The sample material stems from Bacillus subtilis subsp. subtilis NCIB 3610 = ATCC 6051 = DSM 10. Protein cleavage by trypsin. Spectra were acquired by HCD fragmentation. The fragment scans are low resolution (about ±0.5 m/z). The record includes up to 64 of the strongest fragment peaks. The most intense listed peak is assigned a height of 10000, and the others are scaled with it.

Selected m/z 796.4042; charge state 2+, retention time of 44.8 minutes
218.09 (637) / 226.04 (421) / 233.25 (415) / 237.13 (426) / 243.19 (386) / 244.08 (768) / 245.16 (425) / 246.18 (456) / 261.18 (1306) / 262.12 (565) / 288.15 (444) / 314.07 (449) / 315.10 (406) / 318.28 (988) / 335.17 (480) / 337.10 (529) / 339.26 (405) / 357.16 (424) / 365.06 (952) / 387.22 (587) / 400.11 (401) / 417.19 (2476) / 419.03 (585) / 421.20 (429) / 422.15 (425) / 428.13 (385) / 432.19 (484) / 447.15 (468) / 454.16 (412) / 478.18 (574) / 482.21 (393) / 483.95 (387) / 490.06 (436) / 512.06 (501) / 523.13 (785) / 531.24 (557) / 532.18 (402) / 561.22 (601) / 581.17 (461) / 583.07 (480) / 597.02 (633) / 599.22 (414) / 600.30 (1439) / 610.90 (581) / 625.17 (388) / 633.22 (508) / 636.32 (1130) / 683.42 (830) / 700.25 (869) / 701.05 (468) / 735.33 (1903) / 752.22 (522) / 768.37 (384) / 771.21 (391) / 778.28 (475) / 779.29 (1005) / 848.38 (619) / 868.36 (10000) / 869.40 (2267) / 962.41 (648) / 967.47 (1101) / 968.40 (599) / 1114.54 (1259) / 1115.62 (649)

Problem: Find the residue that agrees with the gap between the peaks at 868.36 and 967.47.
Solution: The peaks are 99.11 apart, matching valine (V) with residue mass 99.07.

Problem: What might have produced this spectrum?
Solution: LM(ox)GC(cam)FVPAPSEVIR
Reliability: 0.99

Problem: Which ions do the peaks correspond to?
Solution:
- 288.15: y_2
- 387.22: y_3
- 700.25: y_6
- 868.36: y_8
- 967.47: y_9
- 1114.54: y_10
- 261.18: b_2
- 318.28: b_3
- 478.18: b_4
- 625.17: b_5
- 683.42: y_6-NH3
- 701.05: y_6 13C
- 869.40: y_8 13C
- 968.40: y_9 13C
- 1115.62: y_10 13C

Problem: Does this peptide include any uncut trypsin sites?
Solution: Zero missed sites.

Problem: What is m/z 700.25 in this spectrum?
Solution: It is y_6 at m/z 700.25: the last 6 residues (PSEVIR), charge 1+.

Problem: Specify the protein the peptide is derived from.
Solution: Galactose-1-phosphate uridylyltransferase (galT, P39575), residues 87 to 100.